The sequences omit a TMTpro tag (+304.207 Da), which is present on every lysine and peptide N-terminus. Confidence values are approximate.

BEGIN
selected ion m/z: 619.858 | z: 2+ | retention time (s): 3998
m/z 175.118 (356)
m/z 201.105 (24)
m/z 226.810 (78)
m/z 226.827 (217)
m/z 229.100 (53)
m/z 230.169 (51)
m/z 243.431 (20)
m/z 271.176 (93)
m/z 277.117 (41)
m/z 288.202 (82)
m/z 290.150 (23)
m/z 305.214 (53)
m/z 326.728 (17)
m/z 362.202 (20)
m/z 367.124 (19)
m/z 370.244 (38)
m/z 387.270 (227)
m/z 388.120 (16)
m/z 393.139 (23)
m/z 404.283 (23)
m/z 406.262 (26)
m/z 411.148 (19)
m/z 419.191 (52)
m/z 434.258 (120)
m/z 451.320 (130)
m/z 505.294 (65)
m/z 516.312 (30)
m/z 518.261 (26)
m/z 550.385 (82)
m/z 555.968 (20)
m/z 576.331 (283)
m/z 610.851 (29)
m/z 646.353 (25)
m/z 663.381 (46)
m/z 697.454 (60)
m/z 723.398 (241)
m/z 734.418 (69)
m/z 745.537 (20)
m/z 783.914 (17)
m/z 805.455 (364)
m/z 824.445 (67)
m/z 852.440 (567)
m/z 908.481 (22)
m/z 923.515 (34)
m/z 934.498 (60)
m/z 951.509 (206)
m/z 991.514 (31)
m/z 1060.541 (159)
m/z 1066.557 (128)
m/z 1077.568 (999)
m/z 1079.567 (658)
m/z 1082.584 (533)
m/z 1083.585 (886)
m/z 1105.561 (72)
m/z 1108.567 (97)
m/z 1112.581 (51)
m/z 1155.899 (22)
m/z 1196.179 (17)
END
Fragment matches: 175.118 y1 +R; 288.202 y2 +L; 387.270 y3 +V; 516.312 y4 +E; 663.381 y5 +F; 734.418 y6 +A; 805.455 y7 +A; 434.258 b1 +E; 505.294 b2 +A; 576.331 b3 +A; 723.398 b4 +F; 852.440 b5 +E; 951.509 b6 +V; 271.176 y2-NH3; 370.244 y3-NH3; 646.353 y5-NH3; 406.262 a1; 824.445 a5; 923.515 a6; 610.851 prec-H2O(2+); 290.150 internal AAF; 419.191 internal AAFE; 305.214 cleaved tag
Best candidate: EAAFEVLR
Confidence: 0.99
Mods: only the fixed ones; Calculated mass: 1237.6991 Da; Matched intensity: 40%; Bond coverage: 7 of 7; Protein: ATP-dependent DNA helicase RecG (recG, Q6MKR1); Location: 664-671; Taxon: Bdellovibrio bacteriovorus; Neutral mass: 1237.701 Da

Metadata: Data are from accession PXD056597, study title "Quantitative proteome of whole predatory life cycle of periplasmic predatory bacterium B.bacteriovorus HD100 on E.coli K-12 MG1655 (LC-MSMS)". Sampled organism(s): Bdellovibrio bacteriovorus HD100. Peptides were generated by digestion with trypsin. The data come from Orbitrap Fusion Lumos.